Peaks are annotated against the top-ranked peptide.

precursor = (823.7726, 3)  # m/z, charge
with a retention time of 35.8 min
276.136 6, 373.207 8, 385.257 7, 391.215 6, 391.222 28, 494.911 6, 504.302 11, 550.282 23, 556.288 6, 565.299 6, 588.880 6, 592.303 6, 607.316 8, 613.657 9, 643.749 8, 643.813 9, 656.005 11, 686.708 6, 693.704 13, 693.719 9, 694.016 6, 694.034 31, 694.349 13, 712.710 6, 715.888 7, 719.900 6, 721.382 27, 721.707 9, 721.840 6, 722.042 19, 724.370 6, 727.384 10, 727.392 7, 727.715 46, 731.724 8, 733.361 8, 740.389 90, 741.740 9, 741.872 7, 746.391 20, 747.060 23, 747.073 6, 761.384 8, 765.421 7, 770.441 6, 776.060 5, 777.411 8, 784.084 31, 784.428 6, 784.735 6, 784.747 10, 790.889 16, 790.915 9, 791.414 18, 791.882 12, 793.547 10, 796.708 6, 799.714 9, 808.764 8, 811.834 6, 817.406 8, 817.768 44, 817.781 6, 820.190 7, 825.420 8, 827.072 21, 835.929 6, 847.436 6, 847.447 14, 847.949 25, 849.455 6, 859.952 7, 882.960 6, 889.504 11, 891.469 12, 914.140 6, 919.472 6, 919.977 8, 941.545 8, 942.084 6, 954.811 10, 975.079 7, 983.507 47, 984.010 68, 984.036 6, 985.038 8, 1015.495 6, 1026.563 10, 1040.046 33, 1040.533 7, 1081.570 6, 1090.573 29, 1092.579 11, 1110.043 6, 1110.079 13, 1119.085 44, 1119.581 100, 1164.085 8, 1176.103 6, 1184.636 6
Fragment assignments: y4-18 = 373.207 | b4-18 = 391.215 | y4 = 391.222 | y5 = 504.302 | b10^2 = 550.282 | b5 = 556.288 | b15^2 = 790.915 | precursor-18^3 = 817.768 | b16^2 = 847.447 | b16^2 13C = 847.949 | y9 = 889.504 | b18^2 = 919.472 | b18^2 13C = 919.977 | b19^2 = 983.507 | b19^2 13C = 984.010 | b20^2 = 1040.046 | b21-18^2 = 1081.570 | b21^2 = 1090.573 | b22-18^2 = 1110.079 | b22^2 = 1119.085 | b22^2 13C = 1119.581
Matches:
* GTIHFEQKASGEPVVLSGQITGLT (0.90)
Modified residues: none
Chemical formula: C109H177N29O36
Calculated mass: 2468.2911 Da
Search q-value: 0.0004
Source protein: Superoxide dismutase [Cu-Zn] (Sod1, P08228)
Protein positions: 17-40
Organism: Mus musculus
Observed mass: 2468.296 Da
Residues whose order the peaks leave open: G1-F5, E6-S10, G11-V15, S17-G18, L23-T24

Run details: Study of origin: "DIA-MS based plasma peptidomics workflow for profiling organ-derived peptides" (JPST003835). The sample is from Mus musculus. Sample conditions: material: liver; extract: endogenous peptide extract. Data were acquired on peptides that had not been treated with a protease. Note that the instrument was timsTOF HT.